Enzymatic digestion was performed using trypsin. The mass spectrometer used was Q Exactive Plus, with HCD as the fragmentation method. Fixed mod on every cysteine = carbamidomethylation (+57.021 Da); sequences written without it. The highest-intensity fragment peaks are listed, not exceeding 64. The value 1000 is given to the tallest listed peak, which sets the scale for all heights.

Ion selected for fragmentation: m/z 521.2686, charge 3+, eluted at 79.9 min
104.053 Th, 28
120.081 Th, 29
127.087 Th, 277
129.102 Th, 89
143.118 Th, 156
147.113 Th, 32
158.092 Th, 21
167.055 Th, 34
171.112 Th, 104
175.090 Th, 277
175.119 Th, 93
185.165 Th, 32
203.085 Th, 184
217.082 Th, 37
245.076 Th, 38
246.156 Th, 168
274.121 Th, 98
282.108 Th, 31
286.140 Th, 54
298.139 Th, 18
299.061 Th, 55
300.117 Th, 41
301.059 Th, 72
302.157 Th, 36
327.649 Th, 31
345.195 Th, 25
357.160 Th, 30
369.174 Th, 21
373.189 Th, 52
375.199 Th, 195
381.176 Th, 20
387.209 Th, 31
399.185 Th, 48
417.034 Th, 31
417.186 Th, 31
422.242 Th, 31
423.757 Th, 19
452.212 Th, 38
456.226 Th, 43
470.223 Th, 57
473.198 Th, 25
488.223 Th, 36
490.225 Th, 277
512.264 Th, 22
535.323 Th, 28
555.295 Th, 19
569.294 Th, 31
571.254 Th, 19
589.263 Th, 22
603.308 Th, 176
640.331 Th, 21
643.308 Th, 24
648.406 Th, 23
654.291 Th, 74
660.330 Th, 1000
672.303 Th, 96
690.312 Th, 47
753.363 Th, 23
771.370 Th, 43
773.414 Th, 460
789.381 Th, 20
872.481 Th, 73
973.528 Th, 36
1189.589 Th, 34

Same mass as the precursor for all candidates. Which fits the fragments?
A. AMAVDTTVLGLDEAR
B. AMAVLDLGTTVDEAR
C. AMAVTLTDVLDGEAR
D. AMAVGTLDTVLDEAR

A: AMAVDTTVLGLDEAR.

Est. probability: 99%
Annotated peaks: imm. M 104.053 | int(AV-CO) 143.118 | y1-NH3 158.092 | int(AV) 171.112 | a2 175.090 | y1 175.119 | b2 203.085 | int(DT) 217.082 | int(DE) 245.076 | y2 246.156 | b3 274.121 | int(AVD) 286.140 | y5++ 302.157 | a4 345.195 | b4 373.189 | y3 375.199 | y7++ 387.209 | y4-NH3 473.198 | y4 490.225 | b6-H2O 571.254 | b6 589.263 | y5 603.308 | y6-NH3 643.308 | y6 660.330 | b7-H2O 672.303 | b7 690.312 | b8-H2O 771.370 | y7 773.414 | b8 789.381 | y8 872.481 | y9 973.528